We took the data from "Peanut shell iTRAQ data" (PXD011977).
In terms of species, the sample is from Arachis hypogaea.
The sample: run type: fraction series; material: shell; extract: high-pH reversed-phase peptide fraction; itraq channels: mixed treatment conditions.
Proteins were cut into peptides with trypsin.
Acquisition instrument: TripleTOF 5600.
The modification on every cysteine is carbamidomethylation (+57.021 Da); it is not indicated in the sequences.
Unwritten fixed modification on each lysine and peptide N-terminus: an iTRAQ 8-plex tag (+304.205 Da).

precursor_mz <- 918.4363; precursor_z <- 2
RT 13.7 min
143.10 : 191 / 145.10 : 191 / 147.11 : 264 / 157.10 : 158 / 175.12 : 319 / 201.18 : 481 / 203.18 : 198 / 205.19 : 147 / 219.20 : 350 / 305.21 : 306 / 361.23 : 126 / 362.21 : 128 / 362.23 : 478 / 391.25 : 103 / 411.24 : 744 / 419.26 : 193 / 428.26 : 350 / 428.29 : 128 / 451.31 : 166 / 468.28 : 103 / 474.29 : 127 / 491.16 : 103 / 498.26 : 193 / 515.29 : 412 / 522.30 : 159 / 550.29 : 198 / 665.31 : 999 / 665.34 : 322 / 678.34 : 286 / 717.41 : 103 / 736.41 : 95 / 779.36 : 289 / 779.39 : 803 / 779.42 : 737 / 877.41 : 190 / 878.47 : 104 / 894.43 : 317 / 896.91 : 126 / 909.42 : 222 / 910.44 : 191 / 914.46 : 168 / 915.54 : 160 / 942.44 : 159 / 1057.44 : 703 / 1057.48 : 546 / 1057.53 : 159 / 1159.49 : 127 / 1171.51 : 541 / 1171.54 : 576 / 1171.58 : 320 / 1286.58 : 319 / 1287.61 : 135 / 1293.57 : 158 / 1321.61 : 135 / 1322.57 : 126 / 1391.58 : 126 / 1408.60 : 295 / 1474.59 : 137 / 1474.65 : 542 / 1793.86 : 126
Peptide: GGMDNYDTYSPGVR (prob. 99%)
Modifications: only the fixed ones | Formula: C71[13C]7H118N21[15N]O27S | Calculated mass: 1834.8463 Da | Matched intensity: 58% | Bond coverage: 11 of 13 | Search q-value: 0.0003 | Precursor neutral mass: 1834.858 Da | Order not fixed by the main ion series: P11-V13
Peak identities: 175.12 (y1); 428.26 (y4); 515.29 (y5); 678.34 (y6); 779.39 (y7); 894.43 (y8); 1057.48 (y9); 1171.54 (y10); 1286.58 (y11); 1474.65 (y13); 362.23 (b1); 419.26 (b2); 550.29 (b3); 665.31 (b4); 779.36 (b5); 942.44 (b6); 1057.44 (b7); 1408.60 (b10); 411.24 (y4-NH3); 498.26 (y5-NH3); 877.41 (y8-NH3); 1391.58 (b10-NH3); 522.30 (a3); 909.42 (parent-H2O 2+); 305.21 (intact tag)